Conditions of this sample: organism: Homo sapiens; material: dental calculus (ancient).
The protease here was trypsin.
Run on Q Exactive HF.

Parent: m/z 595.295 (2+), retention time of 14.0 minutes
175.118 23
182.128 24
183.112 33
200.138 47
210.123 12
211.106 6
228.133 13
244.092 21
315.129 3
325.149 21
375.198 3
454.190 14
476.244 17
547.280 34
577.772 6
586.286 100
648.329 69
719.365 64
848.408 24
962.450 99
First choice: QVNEATATAER, 0.99
PTMs: none
Formula: C47H80N16O20
Calculated mass: 1188.5735 Da
Backbone bonds with an ion: 8 of 10
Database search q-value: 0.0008
Order taken from the database: Q1-V2, A9-E10
Assignments: 175.118 = y1, 375.198 = y3, 476.244 = y4, 547.280 = y5, 648.329 = y6, 719.365 = y7, 848.408 = y8, 962.450 = y9, 228.133 = b2, 210.123 = b2-18, 211.106 = b2-17, 325.149 = b3-17, 454.190 = b4-17, 200.138 = a2, 586.286 = prec-18^2+, 244.092 = internal NE, 315.129 = internal NEA